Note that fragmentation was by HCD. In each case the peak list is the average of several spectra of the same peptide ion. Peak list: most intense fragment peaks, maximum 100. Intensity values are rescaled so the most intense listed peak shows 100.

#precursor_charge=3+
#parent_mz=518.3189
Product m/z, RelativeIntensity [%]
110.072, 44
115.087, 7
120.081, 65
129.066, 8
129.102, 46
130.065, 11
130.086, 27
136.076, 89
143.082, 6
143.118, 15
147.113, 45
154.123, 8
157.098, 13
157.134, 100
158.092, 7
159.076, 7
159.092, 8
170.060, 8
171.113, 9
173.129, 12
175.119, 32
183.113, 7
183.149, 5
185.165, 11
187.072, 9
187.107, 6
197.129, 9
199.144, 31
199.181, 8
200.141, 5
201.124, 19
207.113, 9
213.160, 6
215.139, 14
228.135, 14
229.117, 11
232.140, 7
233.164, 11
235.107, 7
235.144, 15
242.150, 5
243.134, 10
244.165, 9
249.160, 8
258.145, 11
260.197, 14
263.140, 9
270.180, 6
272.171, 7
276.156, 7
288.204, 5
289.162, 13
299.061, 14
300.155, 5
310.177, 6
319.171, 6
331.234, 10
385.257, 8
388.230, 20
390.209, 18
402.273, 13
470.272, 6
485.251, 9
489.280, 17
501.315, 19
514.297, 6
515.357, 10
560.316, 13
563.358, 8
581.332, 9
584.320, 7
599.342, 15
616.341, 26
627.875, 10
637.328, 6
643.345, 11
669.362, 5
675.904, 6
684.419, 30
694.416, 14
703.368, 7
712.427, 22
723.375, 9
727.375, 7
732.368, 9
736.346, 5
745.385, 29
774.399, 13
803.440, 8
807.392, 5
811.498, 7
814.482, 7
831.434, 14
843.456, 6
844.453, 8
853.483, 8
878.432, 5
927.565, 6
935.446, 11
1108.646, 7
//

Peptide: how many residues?
14 amino acid residues.

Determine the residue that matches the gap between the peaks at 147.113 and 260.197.
The gap amounts to 113.084; the matching residue is leucine or isoleucine (L/I) at residue mass 113.084.

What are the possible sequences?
{"ALLEK[+71.0371]LNNALAAIK": "99%"}

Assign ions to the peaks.
y1-H2O 129.102, y1-NH3 130.086, y1 147.113, a2 157.134, y2 260.197, y3 331.234, y4 402.273, y5 515.357, y12-H2O++ 675.904, y8 814.482, y9 927.565

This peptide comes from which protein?
ABC transporter arginine-binding protein 1 (artJ, P30860), residues 215 to 228.

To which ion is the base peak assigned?
m/z 157.134 is identified as a2, representing the first 2 residues (AL), charge 1+, minus CO.